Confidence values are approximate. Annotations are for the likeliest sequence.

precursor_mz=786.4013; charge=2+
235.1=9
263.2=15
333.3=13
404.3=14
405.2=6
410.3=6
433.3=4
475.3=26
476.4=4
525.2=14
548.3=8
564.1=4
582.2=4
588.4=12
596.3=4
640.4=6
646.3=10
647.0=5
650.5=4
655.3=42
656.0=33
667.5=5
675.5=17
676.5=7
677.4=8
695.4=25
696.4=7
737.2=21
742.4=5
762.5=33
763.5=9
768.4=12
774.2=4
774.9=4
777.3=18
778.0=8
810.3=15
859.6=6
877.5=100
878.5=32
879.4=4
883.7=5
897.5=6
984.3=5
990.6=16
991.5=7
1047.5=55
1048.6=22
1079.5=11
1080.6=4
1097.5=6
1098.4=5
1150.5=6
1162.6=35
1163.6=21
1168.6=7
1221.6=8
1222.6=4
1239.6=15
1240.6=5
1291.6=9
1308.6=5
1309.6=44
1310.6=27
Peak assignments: 333.3 [y3 +SVK], 404.3 [y4 +A], 475.3 [y5 +A], 588.4 [y6 +I], 675.5 [y7 +S], 762.5 [y8 +S], 877.5 [y9 +D], 990.6 [y10 +L], 1047.5 [y11 +G], 1162.6 [y12 +D], 1309.6 [y13 +F], 655.3 [y13^2+], 737.2 [y14^2+ +Y], 263.2 [b2 +VY], 410.3 [b3 +F], 525.2 [b4 +D], 582.2 [b5 +G], 695.4 [b6 +L], 810.3 [b7 +D], 897.5 [b8 +S], 1097.5 [b10 +SI], 1168.6 [b11 +A], 1239.6 [b12 +A], 859.6 [y9-H2O], 1291.6 [y13-H2O], 646.3 [y13-H2O^2+], 564.1 [b5-H2O], 677.4 [b6-H2O], 1079.5 [b10-H2O], 1150.5 [b11-H2O], 1221.6 [b12-H2O], 1308.6 [b13-H2O], 235.1 [a2], 777.3 [p-H2O^2+], 476.4 [y5 M+1], 676.5 [y7 M+1], 696.4 [b6 M+1], 763.5 [y8 M+1], 878.5 [y9 M+1], 991.5 [y10 M+1], 1048.6 [y11 M+1], 1080.6 [b10-H2O M+1], 1098.4 [b10 M+1], 1163.6 [y12 M+1], 1222.6 [b12-H2O M+1], 1240.6 [b12 M+1], 1310.6 [y13 M+1]
Peptide candidates:
  VYFDGLDSSIAASVK (99%)
Mods: none | Chemical formula: C71H110N16O24 | Bonds covered: 12 of 14 | Precursor neutral mass: 1570.788 Da | Order not shown by the fragments: S13-K15

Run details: The study's record names Bathymodiolus thermophilus and Bathymodiolus azoricus. The sample: material: gill tissue. The protein sample was treated with trypsin for digestion. Fragments were measured at unit resolution, so match them within 0.5 m/z.